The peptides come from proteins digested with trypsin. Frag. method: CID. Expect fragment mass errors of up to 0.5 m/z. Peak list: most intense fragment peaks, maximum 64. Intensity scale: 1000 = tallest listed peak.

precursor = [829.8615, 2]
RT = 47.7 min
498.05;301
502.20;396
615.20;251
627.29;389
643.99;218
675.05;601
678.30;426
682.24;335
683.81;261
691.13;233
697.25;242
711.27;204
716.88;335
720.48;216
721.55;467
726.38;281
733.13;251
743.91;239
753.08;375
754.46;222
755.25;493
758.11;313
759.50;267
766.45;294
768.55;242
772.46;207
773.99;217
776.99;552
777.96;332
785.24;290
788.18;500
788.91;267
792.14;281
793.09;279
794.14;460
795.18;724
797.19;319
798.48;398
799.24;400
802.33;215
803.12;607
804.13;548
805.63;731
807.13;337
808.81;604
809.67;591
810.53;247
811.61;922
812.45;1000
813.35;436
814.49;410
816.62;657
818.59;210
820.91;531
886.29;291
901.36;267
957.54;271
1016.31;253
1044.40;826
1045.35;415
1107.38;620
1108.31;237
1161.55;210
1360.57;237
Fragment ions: 498.05 (y3 +YC[+57.0215]R); 627.29 (y4 +E); 758.11 (y5 +M); 886.29 (y6 +Q); 957.54 (y7 +A); 1044.40 (y8 +S); 502.20 (b4); 615.20 (b5 +I); 901.36 (b8 +SAQ); 1161.55 (b10 +ME); 820.91 (precursor-H2O²⁺); 1045.35 (y8 M+1)
Candidate sequences:
1. [+57.0215]-LESDISAQMEYC[+57.0215]R | unlikely, 35%
Neutral mass: 1657.708 Da